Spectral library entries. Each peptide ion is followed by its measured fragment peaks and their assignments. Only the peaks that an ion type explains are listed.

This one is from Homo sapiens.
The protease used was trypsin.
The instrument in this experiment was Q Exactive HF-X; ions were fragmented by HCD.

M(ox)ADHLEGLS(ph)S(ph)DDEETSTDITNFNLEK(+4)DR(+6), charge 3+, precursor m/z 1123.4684
216.10 : 10 [int. TN]
279.14 : 44 [y2-NH3]
296.17 : 13 [y2]
428.29 : 16 [y3]
471.17 : 16 [b4]
557.33 : 14 [y4]
573.81 : 18 [y9(2+)]
584.25 : 19 [b5]
630.36 : 23 [y10(2+)]
649.30 : 11 [b6-CH4SO]
670.42 : 11 [y5]
713.30 : 44 [b6]
738.39 : 11 [y12(2+)]
770.31 : 16 [b7]
781.91 : 21 [y13(2+)]
784.46 : 29 [y6]
832.43 : 20 [y14(2+)]
883.40 : 40 [b8]
896.95 : 10 [y15(2+)]
914.49 : 10 [y7-NH3]
931.52 : 21 [y7]
952.46 : 12 [y16-H2O(2+)]
1045.57 : 45 [y8]
1090.82 : 71 [p-H3PO4(3+)]
1129.58 : 24 [y9-NH3]
1146.62 : 100 [y9]
1259.70 : 29 [y10]
1279.59 : 10 [y22-H3PO4(2+)]
1374.72 : 35 [y11]
1562.81 : 37 [y13]
1663.86 : 18 [y14]
ID confidence: 99%

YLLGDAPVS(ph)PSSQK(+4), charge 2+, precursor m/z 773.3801
249.16 : 100 [a2]
277.16 : 80 [b2]
286.14 : 20 [int. LGD]
357.18 : 11 [int. LGDA]
457.22 : 9 [y8(2+)]
550.31 : 38 [y5]
619.34 : 17 [y6-H3PO4]
717.31 : 8 [y6]
815.46 : 62 [y8-H3PO4]
886.50 : 25 [y9-H3PO4]
913.44 : 50 [y8]
984.47 : 18 [y9]
1001.53 : 13 [y10-H3PO4]
1058.55 : 46 [y11-H3PO4]
1099.50 : 7 [y10]
1156.52 : 28 [y11]
1171.63 : 33 [y12-H3PO4]
1269.61 : 15 [y12]
ID confidence: 98%